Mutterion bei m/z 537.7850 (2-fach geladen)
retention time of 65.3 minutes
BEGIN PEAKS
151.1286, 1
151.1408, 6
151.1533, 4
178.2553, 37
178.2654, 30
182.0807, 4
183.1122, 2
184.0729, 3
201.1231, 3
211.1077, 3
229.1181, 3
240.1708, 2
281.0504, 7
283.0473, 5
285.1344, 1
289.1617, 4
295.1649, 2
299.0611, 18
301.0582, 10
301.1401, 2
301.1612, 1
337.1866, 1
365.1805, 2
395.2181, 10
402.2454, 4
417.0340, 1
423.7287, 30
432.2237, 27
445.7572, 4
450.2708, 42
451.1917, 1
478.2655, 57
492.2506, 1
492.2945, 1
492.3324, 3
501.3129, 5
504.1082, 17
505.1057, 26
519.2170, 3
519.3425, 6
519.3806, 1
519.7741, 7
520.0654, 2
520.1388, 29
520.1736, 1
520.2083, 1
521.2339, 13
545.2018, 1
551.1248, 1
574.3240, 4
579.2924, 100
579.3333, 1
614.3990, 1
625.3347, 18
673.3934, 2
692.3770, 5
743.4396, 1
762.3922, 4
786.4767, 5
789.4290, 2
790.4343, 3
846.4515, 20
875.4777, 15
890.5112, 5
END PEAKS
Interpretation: EVGPIFHLY [confident]
Formula: C53H75N11O13; Mass error: +0.8 ppm; Bond coverage: 7 of 8; Protein: FYVE, RhoGEF and PH domain-containing protein 5 (FGD5, Q6ZNL6); Location: 1424-1432; Species: Homo sapiens; Neutral mass: 1073.555 Da; Order not fixed by the main ion series: E1-V2
Ions assigned: 182.0807: y1 | 295.1649: y2 | 432.2237: y3 | 579.2924: y4 | 692.3770: y5 | 789.4290: y6 | 395.2181: y6++ | 846.4515: y7 | 423.7287: y7++ | 229.1181: b2 | 211.1077: b2-H2O | 365.1805: b4-H2O | 478.2655: b5-H2O | 625.3347: b6-H2O | 762.3922: b7-H2O | 875.4777: b8-H2O | 201.1231: a2 | 285.1344: FH internal
Looks chimeric with: AIFEIVLNR, 2+, precursor 537.82. Ions: 289.1617: y2 | 402.2454: y3 | 501.3129: y4 | 574.3240: b5 | 614.3990: y5 | 673.3934: b6 | 743.4396: y6 | 786.4767: b7 | 890.5112: y7

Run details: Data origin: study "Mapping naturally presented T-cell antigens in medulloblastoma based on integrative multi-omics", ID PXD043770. The sample analysed here came from Homo sapiens. Sample conditions: material: brain tumor tissue; clinical group: medulloblastoma; extract: HLA class I immunoprecipitation (W6/32). The experiment did not involve protease digestion of the sample. Mass spectrometer Orbitrap Fusion Lumos, fragmentation CID.